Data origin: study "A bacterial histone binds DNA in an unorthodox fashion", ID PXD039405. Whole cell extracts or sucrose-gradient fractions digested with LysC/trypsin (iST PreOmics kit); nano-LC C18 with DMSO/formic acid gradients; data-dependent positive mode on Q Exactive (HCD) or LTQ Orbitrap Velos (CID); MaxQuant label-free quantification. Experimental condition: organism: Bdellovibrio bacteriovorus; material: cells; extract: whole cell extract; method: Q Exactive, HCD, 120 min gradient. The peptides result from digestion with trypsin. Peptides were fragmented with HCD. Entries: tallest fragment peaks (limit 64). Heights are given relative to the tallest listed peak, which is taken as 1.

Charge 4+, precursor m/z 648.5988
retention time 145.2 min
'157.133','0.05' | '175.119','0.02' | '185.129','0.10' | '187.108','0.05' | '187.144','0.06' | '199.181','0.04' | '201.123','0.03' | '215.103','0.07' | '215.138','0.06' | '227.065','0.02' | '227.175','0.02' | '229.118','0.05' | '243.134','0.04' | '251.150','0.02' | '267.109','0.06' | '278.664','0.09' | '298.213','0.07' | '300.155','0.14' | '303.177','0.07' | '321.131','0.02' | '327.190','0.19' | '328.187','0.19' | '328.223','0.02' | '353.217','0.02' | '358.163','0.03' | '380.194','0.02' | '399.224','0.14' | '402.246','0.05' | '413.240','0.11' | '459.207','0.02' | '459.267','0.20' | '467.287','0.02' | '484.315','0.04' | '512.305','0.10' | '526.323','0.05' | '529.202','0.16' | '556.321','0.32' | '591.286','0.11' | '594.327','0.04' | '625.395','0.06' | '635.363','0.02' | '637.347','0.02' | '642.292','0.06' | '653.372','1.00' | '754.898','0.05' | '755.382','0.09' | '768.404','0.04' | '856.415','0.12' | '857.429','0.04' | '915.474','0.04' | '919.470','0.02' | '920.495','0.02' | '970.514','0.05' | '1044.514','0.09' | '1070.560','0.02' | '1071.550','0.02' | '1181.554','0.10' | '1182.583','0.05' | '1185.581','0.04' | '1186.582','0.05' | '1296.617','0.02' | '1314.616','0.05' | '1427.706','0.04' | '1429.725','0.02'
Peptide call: VDLALLEDTLTLIHEFDPPGVGAR, probability 95%
PTMs: none
Elemental formula: C117H187N29O37
Theoretical neutral mass: 2590.3643 Da
Precursor error: +0.7 ppm
Backbone bonds with an ion: 18 of 23
Protein: RNA polymerase sigma-54 factor (B9G79_14300, A0A1Z3NAZ2)
Species: Bdellovibrio bacteriovorus
Observed mass: 2590.366 Da
Marked peaks: y7 at 653.372, y6 at 556.321, y5 at 459.267, y7^2 at 327.190, b3 at 328.187, internal HEFD at 529.202, internal DLA at 300.155, b4 at 399.224, internal DLAL at 413.240, y11^2 at 591.286, b5 at 512.305, internal LA at 185.129, y10 at 1044.514, y6^2 at 278.664, b2 at 215.103, internal LAL at 298.213, y3 at 303.177, internal HE at 267.109, internal TL at 215.138, internal TL-CO at 187.144, b6 at 625.395, internal DL at 229.118, a2 at 187.108, y14^2 at 754.898, internal LA-CO at 157.133, y4 at 402.246, b9 at 970.514, internal LE at 243.134, internal LL-CO at 199.181, y9 at 915.474, a5 at 484.315, y8 at 768.404, internal DL-CO at 201.123, internal LED at 358.163, internal IHE at 380.194, y17^2 at 919.470, internal IH at 251.150, internal LTL at 328.223, y1 at 175.119, internal LEDT at 459.207, internal LL at 227.175